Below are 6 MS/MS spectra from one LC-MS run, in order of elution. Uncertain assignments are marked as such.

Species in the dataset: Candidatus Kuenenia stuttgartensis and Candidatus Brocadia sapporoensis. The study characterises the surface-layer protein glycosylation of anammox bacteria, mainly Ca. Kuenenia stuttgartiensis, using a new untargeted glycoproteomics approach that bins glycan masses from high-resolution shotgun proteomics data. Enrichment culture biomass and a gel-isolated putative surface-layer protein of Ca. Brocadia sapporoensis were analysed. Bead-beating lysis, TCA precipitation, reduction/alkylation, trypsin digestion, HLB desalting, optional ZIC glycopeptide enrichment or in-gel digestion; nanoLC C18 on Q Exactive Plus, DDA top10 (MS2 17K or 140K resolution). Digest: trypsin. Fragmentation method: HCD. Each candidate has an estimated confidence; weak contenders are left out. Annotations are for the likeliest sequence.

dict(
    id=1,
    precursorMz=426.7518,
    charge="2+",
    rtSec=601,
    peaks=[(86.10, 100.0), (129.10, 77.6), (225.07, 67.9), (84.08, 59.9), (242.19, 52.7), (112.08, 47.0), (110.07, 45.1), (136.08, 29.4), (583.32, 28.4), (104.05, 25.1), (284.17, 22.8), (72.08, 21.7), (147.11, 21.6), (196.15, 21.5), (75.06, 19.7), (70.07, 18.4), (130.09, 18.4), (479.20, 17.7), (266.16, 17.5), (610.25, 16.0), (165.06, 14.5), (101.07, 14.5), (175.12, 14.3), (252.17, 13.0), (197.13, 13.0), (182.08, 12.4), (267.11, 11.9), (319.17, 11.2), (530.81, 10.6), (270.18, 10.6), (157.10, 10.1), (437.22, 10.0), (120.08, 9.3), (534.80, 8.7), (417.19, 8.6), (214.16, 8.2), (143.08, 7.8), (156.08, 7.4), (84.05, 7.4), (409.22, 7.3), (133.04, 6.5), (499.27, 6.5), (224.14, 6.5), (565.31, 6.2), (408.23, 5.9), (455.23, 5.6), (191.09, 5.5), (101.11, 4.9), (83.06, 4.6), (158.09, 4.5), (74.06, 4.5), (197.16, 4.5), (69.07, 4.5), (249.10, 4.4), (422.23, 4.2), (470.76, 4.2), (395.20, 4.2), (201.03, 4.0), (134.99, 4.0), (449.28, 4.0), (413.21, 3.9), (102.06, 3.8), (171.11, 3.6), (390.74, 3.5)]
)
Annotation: 147.11 is y1+ | 284.17 is y2+ | 413.21 is y3+ | 583.32 is y5+ | 270.18 is b2+ | 130.09 is y1-NH3+ | 266.16 is y2-H2O+ | 395.20 is y3-H2O+ | 565.31 is y5-H2O+ | 252.17 is b2-H2O+ | 129.10 is a1+ | 242.19 is a2+ | 437.22 is int. GLEH | 84.05 is immonium E-H2O | 84.08 is immonium K-NH3 | 86.10 is immonium L/I | 101.11 is immonium K | 102.06 is immonium E | 110.07 is immonium H
Assignment: K(fo)IGLEHK
Certainty: weak, 45%
Close rivals: (fo)-KIGLEHK, weak, 40%

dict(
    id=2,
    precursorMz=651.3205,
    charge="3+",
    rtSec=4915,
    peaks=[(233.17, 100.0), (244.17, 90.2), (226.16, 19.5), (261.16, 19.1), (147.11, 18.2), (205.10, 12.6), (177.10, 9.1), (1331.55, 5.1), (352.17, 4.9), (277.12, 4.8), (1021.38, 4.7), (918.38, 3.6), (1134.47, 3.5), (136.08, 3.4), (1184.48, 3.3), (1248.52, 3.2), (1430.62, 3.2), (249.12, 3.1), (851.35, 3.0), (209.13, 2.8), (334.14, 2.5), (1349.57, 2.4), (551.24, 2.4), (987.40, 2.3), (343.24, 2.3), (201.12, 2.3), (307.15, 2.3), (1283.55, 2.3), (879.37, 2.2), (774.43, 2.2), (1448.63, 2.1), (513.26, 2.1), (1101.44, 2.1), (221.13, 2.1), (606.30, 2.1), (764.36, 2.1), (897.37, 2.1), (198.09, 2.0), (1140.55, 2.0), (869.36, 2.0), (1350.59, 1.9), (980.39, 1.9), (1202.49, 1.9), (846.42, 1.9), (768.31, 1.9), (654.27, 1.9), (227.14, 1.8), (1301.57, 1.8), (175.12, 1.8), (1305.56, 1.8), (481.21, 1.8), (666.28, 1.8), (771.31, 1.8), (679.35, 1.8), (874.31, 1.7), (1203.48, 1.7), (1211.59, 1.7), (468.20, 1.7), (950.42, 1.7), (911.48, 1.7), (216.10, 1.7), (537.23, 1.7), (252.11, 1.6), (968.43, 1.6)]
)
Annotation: 147.11 is y1+ | 244.17 is y2+ | 343.24 is y3+ | 774.43 is y7+ | 911.48 is y8+ | 1140.55 is y10+ | 1211.59 is y11+ | 606.30 is y11++ | 261.16 is b2+ | 226.16 is y2-H2O+ | 227.14 is y2-NH3+ | 233.17 is a2+ | 177.10 is int. FG-CO | 198.09 is int. NT-H2O | 201.12 is int. TV | 205.10 is int. FG | 216.10 is int. NT | 249.12 is int. FE-CO | 252.11 is int. NH | 277.12 is int. FE | 334.14 is int. GFE | 352.17 is int. FGF | 468.20 is int. NHCI | 481.21 is int. FGFE
Assignment: FIFGFEADNHCINTVPK
Certainty: very strong, 99%

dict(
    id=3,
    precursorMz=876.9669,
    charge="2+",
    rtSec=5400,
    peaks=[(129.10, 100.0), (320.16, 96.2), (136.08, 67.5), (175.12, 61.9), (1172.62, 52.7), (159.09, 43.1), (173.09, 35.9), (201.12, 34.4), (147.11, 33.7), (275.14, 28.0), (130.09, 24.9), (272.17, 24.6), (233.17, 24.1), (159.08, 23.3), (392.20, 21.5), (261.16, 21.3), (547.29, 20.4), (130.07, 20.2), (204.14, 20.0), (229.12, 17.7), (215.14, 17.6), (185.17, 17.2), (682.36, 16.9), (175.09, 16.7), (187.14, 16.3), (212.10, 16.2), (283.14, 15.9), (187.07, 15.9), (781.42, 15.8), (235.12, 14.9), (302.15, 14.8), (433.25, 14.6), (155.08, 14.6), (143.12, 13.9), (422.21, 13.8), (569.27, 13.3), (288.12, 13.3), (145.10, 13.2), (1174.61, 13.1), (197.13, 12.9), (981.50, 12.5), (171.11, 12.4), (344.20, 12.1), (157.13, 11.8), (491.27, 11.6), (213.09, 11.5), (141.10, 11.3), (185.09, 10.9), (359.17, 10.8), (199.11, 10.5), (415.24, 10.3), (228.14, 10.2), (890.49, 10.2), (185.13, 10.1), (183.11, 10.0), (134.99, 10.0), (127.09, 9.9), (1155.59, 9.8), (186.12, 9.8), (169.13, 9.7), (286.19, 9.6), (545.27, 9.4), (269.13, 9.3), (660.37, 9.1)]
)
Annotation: 147.11 is y1+ | 204.14 is y2+ | 392.20 is y4+ | 491.27 is y5+ | 1172.62 is y12+ | 173.09 is b2+ | 320.16 is b3+ | 433.25 is b4+ | 129.10 is y1-H2O+ | 130.09 is y1-NH3+ | 186.12 is y2-H2O+ | 1155.59 is y12-NH3+ | 781.42 is y15-H2O++ | 155.08 is b2-H2O+ | 302.15 is b3-H2O+ | 415.24 is b4-H2O+ | 145.10 is a2+ | 283.14 is int. PGQ | 569.27 is int. PGQGTQ
Assignment: TAFLFPGQGTQLVGMGK isolated at M+1
Certainty: very strong, 99%

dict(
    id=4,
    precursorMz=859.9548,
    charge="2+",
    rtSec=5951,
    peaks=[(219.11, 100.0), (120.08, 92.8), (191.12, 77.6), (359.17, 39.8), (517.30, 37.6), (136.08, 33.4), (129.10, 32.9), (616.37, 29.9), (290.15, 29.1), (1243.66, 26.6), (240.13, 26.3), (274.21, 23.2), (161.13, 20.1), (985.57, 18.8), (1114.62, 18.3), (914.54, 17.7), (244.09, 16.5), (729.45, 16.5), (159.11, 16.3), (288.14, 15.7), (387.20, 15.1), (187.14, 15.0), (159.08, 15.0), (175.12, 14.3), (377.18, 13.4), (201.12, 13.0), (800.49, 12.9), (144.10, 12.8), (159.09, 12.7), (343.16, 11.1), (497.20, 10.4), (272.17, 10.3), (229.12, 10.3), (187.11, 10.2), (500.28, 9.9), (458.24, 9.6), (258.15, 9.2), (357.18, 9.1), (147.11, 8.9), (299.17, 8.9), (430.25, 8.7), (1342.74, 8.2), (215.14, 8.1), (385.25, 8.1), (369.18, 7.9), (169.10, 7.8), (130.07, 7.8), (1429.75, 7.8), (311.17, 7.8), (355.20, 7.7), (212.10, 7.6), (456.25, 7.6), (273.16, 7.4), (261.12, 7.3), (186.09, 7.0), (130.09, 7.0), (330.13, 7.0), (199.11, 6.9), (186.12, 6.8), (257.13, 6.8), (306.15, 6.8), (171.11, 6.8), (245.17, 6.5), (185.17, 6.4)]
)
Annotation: 147.11 is y1+ | 517.30 is y4+ | 616.37 is y5+ | 729.45 is y6+ | 800.49 is y7+ | 914.54 is y8+ | 985.57 is y9+ | 1114.62 is y10+ | 1243.66 is y11+ | 219.11 is b2+ | 290.15 is b3+ | 377.18 is b4+ | 129.10 is y1-H2O+ | 130.09 is y1-NH3+ | 385.25 is y3-H2O+ | 500.28 is y4-NH3+ | 359.17 is b4-H2O+ | 458.24 is b5-H2O+ | 191.12 is a2+ | 159.08 is int. AS | 159.11 is int. SV-CO | 169.10 is int. SV-H2O | 186.09 is int. AN | 187.11 is int. SV | 201.12 is int. VE-CO | 229.12 is int. VE | 240.13 is int. ASV-H2O | 257.13 is int. ANA | 258.15 is int. ASV | 288.14 is int. FAS-H2O | 299.17 is int. NAL | 306.15 is int. FAS | 330.13 is int. EEA | 357.18 is int. VNE(me) | 120.08 is immonium F
Assignment: AFASVEEANALVNE(me)IK
Certainty: weak, 45%
Close rivals: AFASVEEANALVNEIK(me), very weak, 10%

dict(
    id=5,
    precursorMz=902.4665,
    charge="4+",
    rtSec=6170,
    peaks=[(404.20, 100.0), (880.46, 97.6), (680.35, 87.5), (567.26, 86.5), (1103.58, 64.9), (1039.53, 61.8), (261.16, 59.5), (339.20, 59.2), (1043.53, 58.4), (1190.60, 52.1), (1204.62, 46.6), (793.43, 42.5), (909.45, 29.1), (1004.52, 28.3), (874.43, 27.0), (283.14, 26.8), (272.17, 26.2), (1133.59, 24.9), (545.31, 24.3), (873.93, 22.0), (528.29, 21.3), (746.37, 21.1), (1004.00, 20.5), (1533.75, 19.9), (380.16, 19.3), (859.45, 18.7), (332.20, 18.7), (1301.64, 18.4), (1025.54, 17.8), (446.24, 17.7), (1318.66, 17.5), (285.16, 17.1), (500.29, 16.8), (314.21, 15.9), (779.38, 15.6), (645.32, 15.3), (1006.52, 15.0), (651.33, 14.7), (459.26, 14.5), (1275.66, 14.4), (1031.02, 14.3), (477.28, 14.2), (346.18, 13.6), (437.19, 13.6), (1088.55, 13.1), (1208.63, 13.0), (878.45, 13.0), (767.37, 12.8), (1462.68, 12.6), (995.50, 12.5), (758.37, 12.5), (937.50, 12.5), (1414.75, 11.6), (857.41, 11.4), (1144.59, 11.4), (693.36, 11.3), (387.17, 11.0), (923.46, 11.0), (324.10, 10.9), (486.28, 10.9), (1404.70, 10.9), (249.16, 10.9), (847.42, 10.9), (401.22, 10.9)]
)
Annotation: 404.20 is y3+ | 567.26 is y4+ | 680.35 is y5+ | 793.43 is y6+ | 880.46 is y7+ | 1043.53 is y8+ | 1190.60 is y9+ | 1318.66 is y10+ | 261.16 is b2+ | 332.20 is b3+ | 446.24 is b4+ | 545.31 is b5+ | 874.43 is b8+ | 1004.00 is b18++ | 1039.53 is b19++ | 693.36 is b19+++ | 1144.59 is b21++ | 1208.63 is b22++ | 387.17 is y3-NH3+ | 528.29 is b5-NH3+ | 857.41 is b8-NH3+ | 995.50 is b18-NH3++ | 1031.02 is b19-NH3++ | 285.16 is int. ANV | 314.21 is int. SIL | 324.10 is int. YC(cam) | 339.20 is int. PIQ | 437.19 is int. LYC(cam) | 477.28 is int. YSIL | 486.28 is int. PIQF
Assignment: FIANVEEAPLFHLHTSAEAPIQFYSILYC(cam)PK isolated at M+1
Certainty: very strong, 99%

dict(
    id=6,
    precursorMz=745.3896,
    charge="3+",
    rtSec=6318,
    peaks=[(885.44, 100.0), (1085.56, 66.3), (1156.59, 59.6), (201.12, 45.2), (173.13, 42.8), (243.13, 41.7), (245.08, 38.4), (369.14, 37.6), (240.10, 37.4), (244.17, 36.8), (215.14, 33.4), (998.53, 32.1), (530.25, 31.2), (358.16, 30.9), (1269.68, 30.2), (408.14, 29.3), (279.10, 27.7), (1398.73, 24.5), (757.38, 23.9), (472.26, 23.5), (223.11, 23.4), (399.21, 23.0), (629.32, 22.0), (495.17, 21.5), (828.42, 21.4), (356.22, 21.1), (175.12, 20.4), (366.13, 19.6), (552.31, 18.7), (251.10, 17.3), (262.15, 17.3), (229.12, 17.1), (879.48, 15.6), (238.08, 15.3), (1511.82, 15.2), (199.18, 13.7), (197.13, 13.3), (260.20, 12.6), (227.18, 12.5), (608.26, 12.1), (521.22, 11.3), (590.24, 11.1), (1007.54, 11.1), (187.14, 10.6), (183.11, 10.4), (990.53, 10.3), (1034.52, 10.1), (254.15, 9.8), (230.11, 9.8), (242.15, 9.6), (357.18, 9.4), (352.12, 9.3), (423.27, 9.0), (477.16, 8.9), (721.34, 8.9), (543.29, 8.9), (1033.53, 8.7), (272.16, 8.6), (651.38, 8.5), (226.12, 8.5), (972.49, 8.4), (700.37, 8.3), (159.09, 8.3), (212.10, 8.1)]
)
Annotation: 175.12 is y1+ | 262.15 is y2+ | 399.21 is y3+ | 530.25 is y4+ | 629.32 is y5+ | 757.38 is y6+ | 828.42 is y7+ | 885.44 is y8+ | 998.53 is y9+ | 1085.56 is y10+ | 543.29 is y10++ | 1156.59 is y11+ | 1269.68 is y12+ | 1398.73 is y13+ | 1511.82 is y14+ | 201.12 is b2+ | 608.26 is b5+ | 721.34 is b6+ | 183.11 is b2-H2O+ | 590.24 is b5-H2O+ | 173.13 is a2+ | 199.18 is int. IL-CO | 215.14 is int. EI-CO | 223.11 is int. SY-CO | 227.18 is int. IL | 242.15 is int. LGA | 243.13 is int. EI | 245.08 is int. DE | 251.10 is int. SY | 254.15 is int. LAS-H2O | 272.16 is int. LAS | 279.10 is int. YD | 356.22 is int. EIL | 358.16 is int. DEI | 366.13 is int. SYD | 408.14 is int. YDE | 495.17 is int. SYDE | 521.22 is int. YDEI
Assignment: ISYDEILELASLGAQVMHSR isolated at M+2
Certainty: very strong, 99%